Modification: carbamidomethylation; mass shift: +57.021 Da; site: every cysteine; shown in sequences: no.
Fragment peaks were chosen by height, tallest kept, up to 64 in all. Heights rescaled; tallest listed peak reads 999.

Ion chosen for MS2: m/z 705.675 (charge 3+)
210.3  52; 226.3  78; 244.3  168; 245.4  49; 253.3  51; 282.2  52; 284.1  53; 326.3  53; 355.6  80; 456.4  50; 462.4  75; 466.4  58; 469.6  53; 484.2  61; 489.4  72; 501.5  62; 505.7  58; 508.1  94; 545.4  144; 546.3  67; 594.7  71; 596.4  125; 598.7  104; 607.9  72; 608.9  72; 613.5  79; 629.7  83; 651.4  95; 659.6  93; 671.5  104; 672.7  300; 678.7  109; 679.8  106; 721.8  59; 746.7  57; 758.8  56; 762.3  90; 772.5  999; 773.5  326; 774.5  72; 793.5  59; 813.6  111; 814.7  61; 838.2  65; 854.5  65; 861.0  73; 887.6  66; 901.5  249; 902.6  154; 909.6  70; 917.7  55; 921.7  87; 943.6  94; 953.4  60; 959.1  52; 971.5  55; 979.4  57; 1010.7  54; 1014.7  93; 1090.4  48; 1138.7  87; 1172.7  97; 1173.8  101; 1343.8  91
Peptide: WSSTRPEVASIEPADQGER [90%]
Modifications: none | Monoisotopic mass: 2114.0029 Da | Bonds covered: 6 of 18 | Protein: Nucleoporin 210 (NUP210, A0A8V1A6M1) | Organism: Gallus gallus | Measured neutral mass: 2114.003 Da | Stretches of unproven order: W1-S2, S3-T4, R5-V8, A9-I11, P13-D15, Q16-R19
Fragment assignments: b4 at 462.4, y4 at 489.4, y9++ or b9++ at 508.1, b11++ at 607.9, b12++ at 672.7, y7 at 772.5, y7 13C at 773.5, y8 at 901.5, y8 13C at 902.6, y17++ at 921.7, b8 at 943.6, y9 or b9 at 1014.7, y11 at 1172.7, b12 at 1343.8

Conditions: The sample comes from Gallus gallus. SILAC labelling (Arg10, Lys8), chromosome scaffold isolation; LC-MS/MS on LTQ Orbitrap Velos with CID and ion trap MS2. The peptides result from digestion with trypsin. Spectrometer: LTQ Orbitrap Velos. The fragment scans are low resolution (about ±0.5 m/z).